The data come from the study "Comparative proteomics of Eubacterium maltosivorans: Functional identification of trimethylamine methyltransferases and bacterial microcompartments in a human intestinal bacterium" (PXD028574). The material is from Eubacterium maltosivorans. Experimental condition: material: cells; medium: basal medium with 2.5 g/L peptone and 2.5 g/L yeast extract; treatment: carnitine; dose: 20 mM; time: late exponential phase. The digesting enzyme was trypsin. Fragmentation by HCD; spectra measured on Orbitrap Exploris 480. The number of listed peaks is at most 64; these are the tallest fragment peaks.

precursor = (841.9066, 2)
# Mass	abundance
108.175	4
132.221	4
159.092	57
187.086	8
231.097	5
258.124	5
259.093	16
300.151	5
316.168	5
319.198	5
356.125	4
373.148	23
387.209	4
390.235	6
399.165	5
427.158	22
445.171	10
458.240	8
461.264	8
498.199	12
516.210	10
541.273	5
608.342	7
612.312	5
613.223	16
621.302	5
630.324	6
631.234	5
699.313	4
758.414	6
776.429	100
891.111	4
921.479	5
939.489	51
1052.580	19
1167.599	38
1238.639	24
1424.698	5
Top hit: EEWADLYPAFAATAK [99%]
PTMs: none
Molecular formula: C79H111N17O24
Cleavages seen: 10 of 14
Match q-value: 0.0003
Source protein: Rubrerythrin family protein (CPZ25_016520, A0A4P9CB56)
Protein positions: 102-116
Residues the ladder does not order: P8-A9, T13-K15
Annotation:
- 319.198: y3
- 390.235: y4
- 461.264: y5
- 608.342: y6
- 776.429: y8
- 939.489: y9
- 1052.580: y10
- 1167.599: y11
- 1238.639: y12
- 1424.698: y13
- 259.093: b2
- 445.171: b3
- 516.210: b4
- 631.234: b5
- 758.414: y8-H2O
- 921.479: y9-H2O
- 427.158: b3-H2O
- 498.199: b4-H2O
- 613.223: b5-H2O
- 231.097: a2
- 258.124: internal-WA
- 373.148: internal-WAD
- 458.240: internal-PAFAA
- 159.092: imm(W)